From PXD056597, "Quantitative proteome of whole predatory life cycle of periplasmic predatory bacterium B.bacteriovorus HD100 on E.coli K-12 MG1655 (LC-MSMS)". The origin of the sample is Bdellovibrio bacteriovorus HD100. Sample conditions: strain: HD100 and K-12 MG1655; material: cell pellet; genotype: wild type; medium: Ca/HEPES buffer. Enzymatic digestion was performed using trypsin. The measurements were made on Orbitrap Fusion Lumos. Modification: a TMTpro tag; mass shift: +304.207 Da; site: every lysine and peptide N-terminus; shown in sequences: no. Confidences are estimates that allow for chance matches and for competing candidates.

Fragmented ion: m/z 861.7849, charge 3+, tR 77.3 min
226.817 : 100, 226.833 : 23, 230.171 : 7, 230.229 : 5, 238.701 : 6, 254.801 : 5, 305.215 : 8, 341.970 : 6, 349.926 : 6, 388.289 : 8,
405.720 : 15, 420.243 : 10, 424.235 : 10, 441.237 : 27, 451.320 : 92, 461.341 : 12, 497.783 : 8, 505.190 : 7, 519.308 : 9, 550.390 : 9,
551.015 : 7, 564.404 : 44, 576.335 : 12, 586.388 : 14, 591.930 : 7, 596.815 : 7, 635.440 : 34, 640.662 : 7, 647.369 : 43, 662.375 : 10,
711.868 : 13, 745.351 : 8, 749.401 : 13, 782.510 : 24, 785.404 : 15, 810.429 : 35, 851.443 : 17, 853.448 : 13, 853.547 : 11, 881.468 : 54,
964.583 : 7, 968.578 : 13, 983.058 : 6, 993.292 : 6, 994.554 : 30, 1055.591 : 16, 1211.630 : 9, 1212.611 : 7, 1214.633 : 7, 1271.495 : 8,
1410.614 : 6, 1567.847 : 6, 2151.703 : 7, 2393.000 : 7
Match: DVGAYALSESSSGSDAFALK
Estimated confidence: 99%
Could also be: none
Mods: only the fixed ones
Molecular formula: C101[13C]14H181N23[15N]4O39
Monoisotopic mass: 2582.3361 Da
Bonds covered: 13 of 19
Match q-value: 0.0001
From protein: Short/branched chain specific acyl-CoA dehydrogenase, mitochondrial (Bd1973, Q6MLN4)
Residues: 127-146
Precursor neutral mass: 2582.333 Da
Peak identities:
* 305.215 = whole tag
* 420.243 = b1
* 451.320 = y1
* 519.308 = b2
* 564.404 = y2
* 576.335 = b3
* 635.440 = y3
* 647.369 = b4
* 782.510 = y4
* 810.429 = b5
* 853.547 = y5
* 881.468 = b6
* 968.578 = y6
* 994.554 = b7